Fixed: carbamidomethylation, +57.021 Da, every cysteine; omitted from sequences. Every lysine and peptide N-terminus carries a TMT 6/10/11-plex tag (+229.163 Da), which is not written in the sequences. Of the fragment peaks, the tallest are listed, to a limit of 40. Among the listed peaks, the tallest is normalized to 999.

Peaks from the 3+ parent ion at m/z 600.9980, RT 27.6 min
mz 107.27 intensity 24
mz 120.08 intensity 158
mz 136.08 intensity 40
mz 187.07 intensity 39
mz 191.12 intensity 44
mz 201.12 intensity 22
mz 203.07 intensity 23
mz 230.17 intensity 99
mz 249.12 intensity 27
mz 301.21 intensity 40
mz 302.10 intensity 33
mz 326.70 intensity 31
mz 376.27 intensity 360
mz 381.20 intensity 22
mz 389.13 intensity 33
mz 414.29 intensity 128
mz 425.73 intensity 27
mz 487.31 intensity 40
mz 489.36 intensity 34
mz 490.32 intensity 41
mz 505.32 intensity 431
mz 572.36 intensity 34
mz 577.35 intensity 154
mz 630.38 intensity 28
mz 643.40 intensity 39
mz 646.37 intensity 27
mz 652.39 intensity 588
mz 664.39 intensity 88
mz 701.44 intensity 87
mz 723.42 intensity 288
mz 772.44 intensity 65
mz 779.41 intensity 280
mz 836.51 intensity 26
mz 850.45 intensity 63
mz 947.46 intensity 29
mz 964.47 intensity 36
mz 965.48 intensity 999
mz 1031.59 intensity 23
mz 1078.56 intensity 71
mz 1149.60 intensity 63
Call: ALYSDADLAFEK [99%]
Theoretical neutral mass: 1799.9711 Da
Intensity explained: 88%
Source protein: Clustered mitochondria protein homolog (CLU1, G0S6Y4)
Taxon: Chaetomium thermophilum
Fragment annotation: imm F 120.08; imm Y 136.08; int DA 187.07; int SD 203.07; intact tag 230.17; b1 301.21; int DAD 302.10; y3^2 326.70; y1 376.27; int SDAD 389.13; b2 414.29; y2-H2O 487.31; y2 505.32; b3 577.35; b4-H2O 646.37; y3 652.39; b4 664.39; y4 723.42; b5 779.41; y5 836.51; b6 850.45; b7-H2O 947.46; b7 965.48; b8 1078.56; b9 1149.60

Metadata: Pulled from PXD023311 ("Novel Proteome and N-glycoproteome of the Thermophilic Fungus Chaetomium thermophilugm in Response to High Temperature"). Origin (species): Thermochaetoides thermophila. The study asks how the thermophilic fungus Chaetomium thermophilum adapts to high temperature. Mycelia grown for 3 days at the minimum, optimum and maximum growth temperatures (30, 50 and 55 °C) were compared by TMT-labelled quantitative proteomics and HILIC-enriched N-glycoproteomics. Cleaved with trypsin. The fragmentation method was HCD, and the measurements were made on Q Exactive Plus.